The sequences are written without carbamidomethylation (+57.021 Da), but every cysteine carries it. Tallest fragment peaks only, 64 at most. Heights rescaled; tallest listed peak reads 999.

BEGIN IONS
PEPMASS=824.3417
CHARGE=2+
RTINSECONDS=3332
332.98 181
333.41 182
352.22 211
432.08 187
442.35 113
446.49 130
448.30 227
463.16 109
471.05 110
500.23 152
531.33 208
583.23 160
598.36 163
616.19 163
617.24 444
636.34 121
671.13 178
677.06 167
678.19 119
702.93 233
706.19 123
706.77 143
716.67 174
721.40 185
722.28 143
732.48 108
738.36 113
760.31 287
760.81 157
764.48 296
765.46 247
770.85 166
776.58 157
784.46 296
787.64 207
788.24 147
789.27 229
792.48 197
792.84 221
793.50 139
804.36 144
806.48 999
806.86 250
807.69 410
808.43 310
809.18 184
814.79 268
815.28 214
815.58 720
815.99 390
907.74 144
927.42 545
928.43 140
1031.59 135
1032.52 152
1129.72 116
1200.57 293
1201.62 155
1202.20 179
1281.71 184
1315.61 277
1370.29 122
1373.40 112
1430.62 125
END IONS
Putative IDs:
1. GM[Oxidation]QDCLYM[Oxidation]GNIDAK, probability 0.99
Modified residues: oxidation on M2 and oxidation on M8 | Elemental formula: C66H106N18O25S3 | Mass error: -3.0 ppm | Explained intensity: 28% | Bonds covered: 6 of 13 | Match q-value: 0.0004 | Measured neutral mass: 1646.669 Da
Peaks accounted for: y4 446.49; y6 617.24; y7 764.48; y8 927.42; y10 1200.57; b4 448.30; b6 721.40; b8 1031.59; b12 1430.62; b3 or y3 332.98; y11 or b11 1315.61; parent-H2O++ 815.58; y8 isotope 928.43; y10 isotope 1201.62

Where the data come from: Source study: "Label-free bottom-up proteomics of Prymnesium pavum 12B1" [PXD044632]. The sample derives from Prymnesium parvum. Conditions of this sample: strain: 12B1; material: lyophilized cell pellet; extract: tryptic peptides (urea/SDS lysate). Digestion was done with trypsin. Instrument and fragmentation method: Orbitrap Fusion, CID. Low-resolution MS/MS; allow 0.5 m/z on fragment masses.